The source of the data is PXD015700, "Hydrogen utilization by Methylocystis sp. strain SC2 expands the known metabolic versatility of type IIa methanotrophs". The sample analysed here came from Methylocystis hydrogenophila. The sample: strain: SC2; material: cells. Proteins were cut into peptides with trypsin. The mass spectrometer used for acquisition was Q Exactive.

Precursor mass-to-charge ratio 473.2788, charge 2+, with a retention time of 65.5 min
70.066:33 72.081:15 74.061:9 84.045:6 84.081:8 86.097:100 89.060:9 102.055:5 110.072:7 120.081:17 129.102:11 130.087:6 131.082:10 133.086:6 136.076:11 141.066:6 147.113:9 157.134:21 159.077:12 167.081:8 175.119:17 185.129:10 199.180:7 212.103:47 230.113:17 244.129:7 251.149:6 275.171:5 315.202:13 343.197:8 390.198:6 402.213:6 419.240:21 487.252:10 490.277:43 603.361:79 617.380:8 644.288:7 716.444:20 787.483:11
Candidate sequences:
- ASAILAPFR (confident, 99%)
Formula: C44H72N12O11
Mass error: -1.4 ppm
Matched intensity: 74%
Backbone bonds with an ion: 6 of 8
Measured neutral mass: 944.543 Da
Residues whose order the peaks leave open: A1-S2, P7-F8
Fragment annotation:
  86.10 imm(L/I)
  603.36 y5
  212.10 b3-H2O
  490.28 y4
  70.07 imm(P)
  157.13 int(AI-CO)
  419.24 y3
  716.44 y6
  230.11 b3
  175.12 y1
  120.08 imm(F)
  315.20 a4
  159.08 b2
  787.48 y7
  185.13 int(AI)
  131.08 a2
  343.20 b4
  402.21 y3-NH3
  141.07 b2-H2O